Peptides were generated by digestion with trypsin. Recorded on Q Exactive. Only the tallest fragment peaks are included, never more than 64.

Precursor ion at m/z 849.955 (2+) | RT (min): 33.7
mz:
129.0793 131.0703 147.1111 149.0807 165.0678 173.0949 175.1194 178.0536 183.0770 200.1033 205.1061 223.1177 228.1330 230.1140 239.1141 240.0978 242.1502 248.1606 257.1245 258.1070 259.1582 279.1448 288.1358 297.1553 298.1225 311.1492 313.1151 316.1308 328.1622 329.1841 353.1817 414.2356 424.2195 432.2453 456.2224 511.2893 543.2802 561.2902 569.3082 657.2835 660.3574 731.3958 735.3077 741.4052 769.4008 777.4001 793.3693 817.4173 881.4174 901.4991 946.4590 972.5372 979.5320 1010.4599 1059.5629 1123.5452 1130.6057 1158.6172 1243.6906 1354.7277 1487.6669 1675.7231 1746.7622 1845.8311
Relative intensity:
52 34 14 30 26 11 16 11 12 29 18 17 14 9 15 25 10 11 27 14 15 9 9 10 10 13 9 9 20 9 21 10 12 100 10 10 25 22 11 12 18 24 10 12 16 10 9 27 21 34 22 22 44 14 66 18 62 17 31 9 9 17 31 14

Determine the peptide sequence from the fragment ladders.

Precursor record: m/z 849.955 | charge 2+ | neutral mass 1697.895 Da.

y series, read from the C-terminus, starting from water plus a proton (19.018):
y1 147.1111: +128.0933 = K
y2 248.1606: +101.0495 = T
y4 432.2453: +184.0847 = a gap consistent with P + S
y5 561.2902: +129.0449 = E
y6 660.3574: +99.0672 = V
y7 731.3958: +71.0384 = A
y9 901.4991: +170.1033 = a gap consistent with A + V, or G + L/I
y10 972.5372: +71.0381 = A
y11 1059.5629: +87.0257 = S
y12 1130.6057: +71.0428 = A
y13 1243.6906: +113.0849 = L/I
Going from the last y ion to the whole peptide (MH+): 455.21 = residues not identified by this step

The b series is read from the N-terminus and starts from a proton (1.007):
b2 200.1033: +199.0960 = a gap consistent with A + Q
b3 328.1622: +128.0589 = Q
b4 456.2224: +128.0602 = Q
b5 569.3082: +113.0858 = L/I

Together the steps give <gap 199.0960>QQLASA<gap 170.1033>AVE<gap 184.0847>TK, with each open stretch written as its mass. I and L are not distinguished.

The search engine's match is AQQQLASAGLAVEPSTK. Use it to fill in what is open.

The gap of 199.0960 is AQ, calculated 199.096.
The gap of 170.1033 is GL, calculated 170.106.
The gap of 184.0847 is PS, calculated 184.085.
The whole peptide comes to 1697.895 Da, against 1697.895 measured.

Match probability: 0.99
Fragment matches: 147.1111 = y1, 183.0770 = b2-NH3, 200.1033 = b2, 230.1140 = int(ASA), 242.1502 = int(QL), 248.1606 = y2, 257.1245 = int(QQ), 328.1622 = b3, 329.1841 = int(SAGL), 414.2356 = y4-H2O, 432.2453 = y4, 456.2224 = b4, 543.2802 = y5-H2O, 561.2902 = y5, 569.3082 = b5, 660.3574 = y6, 731.3958 = y7, 741.4052 = y15-H2O 2+, 901.4991 = y9, 972.5372 = y10, 1059.5629 = y11, 1130.6057 = y12, 1243.6906 = y13, 1354.7277 = y14-NH3